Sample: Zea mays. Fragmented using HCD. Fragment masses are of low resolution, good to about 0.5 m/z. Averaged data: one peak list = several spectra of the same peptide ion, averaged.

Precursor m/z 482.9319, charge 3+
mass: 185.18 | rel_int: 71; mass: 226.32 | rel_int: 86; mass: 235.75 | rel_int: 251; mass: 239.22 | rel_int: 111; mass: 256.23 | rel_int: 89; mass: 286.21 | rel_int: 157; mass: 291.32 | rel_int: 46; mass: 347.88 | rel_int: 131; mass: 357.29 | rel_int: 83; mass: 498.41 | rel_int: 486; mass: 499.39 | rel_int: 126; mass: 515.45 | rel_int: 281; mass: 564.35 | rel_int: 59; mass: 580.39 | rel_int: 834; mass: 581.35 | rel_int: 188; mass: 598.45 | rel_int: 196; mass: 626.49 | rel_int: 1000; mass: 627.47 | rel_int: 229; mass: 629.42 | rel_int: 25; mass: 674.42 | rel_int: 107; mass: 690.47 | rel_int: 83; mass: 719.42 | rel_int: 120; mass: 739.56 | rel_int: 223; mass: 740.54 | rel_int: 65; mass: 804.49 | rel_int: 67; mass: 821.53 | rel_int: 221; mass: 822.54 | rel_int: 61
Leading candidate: VREIQLQNYQR
Certainty: 99%
Next best: nothing close
Mods: none | Formula: C62H103N21O19 | Matched intensity: 75% | Bond coverage: 6 of 10
Peaks accounted for:
m/z 626.49: b5
m/z 580.39: y4
m/z 498.41: b4
m/z 627.47: b5 13C
m/z 739.56: b6
m/z 821.53: y6
m/z 581.35: y4 13C
m/z 286.21: y2-17
m/z 499.39: b4 13C
m/z 239.22: b2-17
m/z 674.42: y10^2
m/z 256.23: b2
m/z 357.29: a3
m/z 804.49: y6-17
m/z 740.54: b6 13C
m/z 822.54: y6 13C